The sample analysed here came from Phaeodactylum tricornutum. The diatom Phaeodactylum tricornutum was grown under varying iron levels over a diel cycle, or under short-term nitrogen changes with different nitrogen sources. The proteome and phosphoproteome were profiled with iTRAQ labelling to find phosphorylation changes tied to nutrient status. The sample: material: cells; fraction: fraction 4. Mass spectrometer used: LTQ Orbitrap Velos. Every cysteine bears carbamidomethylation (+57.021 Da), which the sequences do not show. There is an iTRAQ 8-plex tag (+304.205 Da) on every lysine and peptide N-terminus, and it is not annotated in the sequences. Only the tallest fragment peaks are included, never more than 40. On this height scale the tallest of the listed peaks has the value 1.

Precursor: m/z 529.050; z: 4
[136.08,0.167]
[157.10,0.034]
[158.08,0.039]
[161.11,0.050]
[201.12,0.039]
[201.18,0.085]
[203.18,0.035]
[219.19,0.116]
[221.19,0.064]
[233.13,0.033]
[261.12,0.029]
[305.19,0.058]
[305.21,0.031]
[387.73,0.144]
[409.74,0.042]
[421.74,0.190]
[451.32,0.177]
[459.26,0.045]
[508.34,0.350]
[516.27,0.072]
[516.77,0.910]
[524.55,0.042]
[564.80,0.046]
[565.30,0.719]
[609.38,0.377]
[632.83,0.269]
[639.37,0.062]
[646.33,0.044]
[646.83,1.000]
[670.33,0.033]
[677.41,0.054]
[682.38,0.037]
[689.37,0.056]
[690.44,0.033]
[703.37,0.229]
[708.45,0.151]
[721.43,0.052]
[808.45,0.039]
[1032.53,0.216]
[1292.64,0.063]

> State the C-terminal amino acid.
K = lysine.

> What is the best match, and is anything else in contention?
#1 RPSSNADPYIVTGK (prob. 99%)

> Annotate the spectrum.
136.08 imm(Y), 201.12 internal VT, 233.13 internal PY-CO, 261.12 internal PY, 305.19 y3++, 305.21 intact tag, 451.32 y1, 459.26 b6++, 508.34 y2, 516.77 b7++, 524.55 p-H2O++++, 565.30 b8++, 609.38 y3, 646.83 b9++, 682.38 y10-H2O++, 690.44 y4-H2O, 703.37 b10++, 708.45 y4, 1032.53 b7, 1292.64 b9